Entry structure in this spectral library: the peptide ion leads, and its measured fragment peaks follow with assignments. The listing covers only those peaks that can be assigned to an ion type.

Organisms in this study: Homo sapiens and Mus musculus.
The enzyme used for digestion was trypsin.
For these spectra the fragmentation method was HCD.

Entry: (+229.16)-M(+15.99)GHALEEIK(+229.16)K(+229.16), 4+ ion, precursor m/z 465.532
	110.071(34%) Imm-H
	230.170(40%) whole tag
	286.146(65%) b3++
	321.665(20%) b4++
	367.270(14%) y2++
	370.228(26%) b2-CH4SO+
	376.275(27%) y1+
	423.812(22%) y3++
	434.227(9%) b2+
	488.333(44%) y4++
	507.286(22%) b3-CH4SO+
	543.849(16%) y5-H2O++
	552.855(100%) y5++
	571.285(14%) b3+
	578.322(11%) b4-CH4SO+
	609.397(64%) y6++
	642.325(5%) b4+
	644.915(36%) y7++
Estimated confidence: 99%

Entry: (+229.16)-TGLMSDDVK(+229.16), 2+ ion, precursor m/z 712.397
	230.170(100%) whole tag
	303.223(12%) a1+
	331.218(16%) b1+
	376.276(34%) y1+
	388.240(15%) b2+
	473.330(14%) a3+
	475.345(44%) y2+
	501.324(23%) b3+
	590.371(17%) y3+
	604.367(3%) a4+
	632.367(13%) b4+
	703.395(6%) precursor-H2O++
	705.397(6%) y4+
	719.398(4%) b5+
	792.435(11%) y5+
	834.428(19%) b6+
	923.474(10%) y6+
	949.452(36%) b7+
	1048.514(8%) b8+
	1093.579(9%) y8+
Estimated confidence: 99%

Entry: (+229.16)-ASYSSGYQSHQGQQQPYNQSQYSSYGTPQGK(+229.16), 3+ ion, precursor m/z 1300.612
	110.071(14%) Imm-H
	136.075(6%) Imm-Y
	230.169(31%) whole tag
	233.127(6%) int. PY-CO
	257.121(6%) int. QQ
	261.121(6%) int. PY
	301.206(11%) b1+
	376.274(9%) y1+
	388.240(14%) b2+
	433.296(27%) y2+
	523.304(6%) a3+
	638.335(12%) b4+
	649.306(5%) b10++
	658.407(100%) y4+
	713.331(20%) b11++
	725.362(6%) b5+
	741.842(8%) b12++
	759.451(13%) y5+
	782.385(19%) b6+
	805.869(16%) b13++
	816.476(22%) y6+
	861.382(6%) b14-NH3++
	917.448(16%) a7+
	933.938(10%) b15++
	934.431(17%) b15++ isotope
	945.451(19%) b7+
	979.539(16%) y7+
	1066.564(10%) y8+
	1073.507(28%) b8+
	1142.514(6%) b9-H2O+
	1153.602(19%) y9+
	1160.538(25%) b9+
Estimated confidence: 99%

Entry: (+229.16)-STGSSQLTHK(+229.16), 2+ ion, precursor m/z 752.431
	110.071(6%) Imm-H
	230.170(100%) whole tag
	239.113(3%) int. TH
	289.207(9%) a1+
	317.202(22%) b1+
	376.276(62%) y1+
	390.256(6%) a2+
	418.252(10%) b2+
	475.271(7%) b3+
	513.335(55%) y2+
	534.309(8%) a4+
	562.303(13%) b4+
	614.383(34%) y3+
	649.334(13%) b5+
	727.466(15%) y4+
	743.423(24%) precursor-H2O++
	749.398(10%) a6+
	759.387(6%) b6-H2O+
	777.393(40%) b6+
	855.523(3%) y5+
	862.483(8%) a7+
	890.478(28%) b7+
	942.553(8%) y6+
	973.506(11%) b8-H2O+
	991.523(29%) b8+
	1086.613(10%) y8+
	1100.586(7%) a9+
	1110.566(5%) b9-H2O+
	1128.585(12%) b9+
	1187.647(9%) y9+
Estimated confidence: 99%